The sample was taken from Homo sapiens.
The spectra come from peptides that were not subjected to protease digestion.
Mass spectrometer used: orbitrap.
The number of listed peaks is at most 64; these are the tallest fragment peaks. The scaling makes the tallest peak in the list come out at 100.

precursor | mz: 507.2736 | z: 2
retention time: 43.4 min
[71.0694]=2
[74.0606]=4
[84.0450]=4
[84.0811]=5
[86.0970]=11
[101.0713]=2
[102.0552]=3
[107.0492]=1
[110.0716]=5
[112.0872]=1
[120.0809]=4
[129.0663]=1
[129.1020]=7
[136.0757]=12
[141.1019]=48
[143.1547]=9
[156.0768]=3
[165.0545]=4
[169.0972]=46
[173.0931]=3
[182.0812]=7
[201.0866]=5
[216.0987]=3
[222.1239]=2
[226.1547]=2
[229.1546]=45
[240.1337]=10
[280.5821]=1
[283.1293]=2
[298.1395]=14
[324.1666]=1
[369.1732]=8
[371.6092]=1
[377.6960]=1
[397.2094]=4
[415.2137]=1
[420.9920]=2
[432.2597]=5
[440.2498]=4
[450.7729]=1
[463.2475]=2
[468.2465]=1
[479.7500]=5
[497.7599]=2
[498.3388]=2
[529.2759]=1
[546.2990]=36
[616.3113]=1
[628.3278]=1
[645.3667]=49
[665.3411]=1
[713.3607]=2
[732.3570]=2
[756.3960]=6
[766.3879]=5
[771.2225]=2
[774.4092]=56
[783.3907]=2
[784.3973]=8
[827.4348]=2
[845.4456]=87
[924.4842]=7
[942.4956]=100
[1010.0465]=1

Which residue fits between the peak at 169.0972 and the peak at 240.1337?
The distance between the peaks is 71.0365, which fits the residue mass of alanine (A), 71.0371.

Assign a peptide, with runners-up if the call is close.
APAEVNSRGL - secure

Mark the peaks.
y4 432.2597; y5 546.2990; y6 645.3667; y7 774.4092; y8 845.4456; y9 942.4956; b2 169.0972; b3 240.1337; b4 369.1732; b5 468.2465; y5-NH3 529.2759; y7-H2O 756.3960; y8-H2O 827.4348; y9-H2O 924.4842; b3-H2O 222.1239; a2 141.1019; a5 440.2498; AE-CO internal 173.0931; AE internal 201.0866; PAE internal 298.1395; PAEV internal 397.2094; E-H2O immonium 84.0450; L/I immonium 86.0970; E immonium 102.0552; R-NH3 immonium 112.0872

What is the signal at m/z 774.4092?
Peak m/z 774.4092 -> y7: the last 7 residues (EVNSRGL), charge 1+.

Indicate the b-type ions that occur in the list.
b2, b3, b4 and b5.

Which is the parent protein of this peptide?
Sodium/potassium/calcium exchanger 5 (SLC24A5, Q71RS6), residues 429 to 438.

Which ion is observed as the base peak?
Ion: y9. m/z: 942.4956. Corresponds to the last 9 residues (PAEVNSRGL), charge 1+.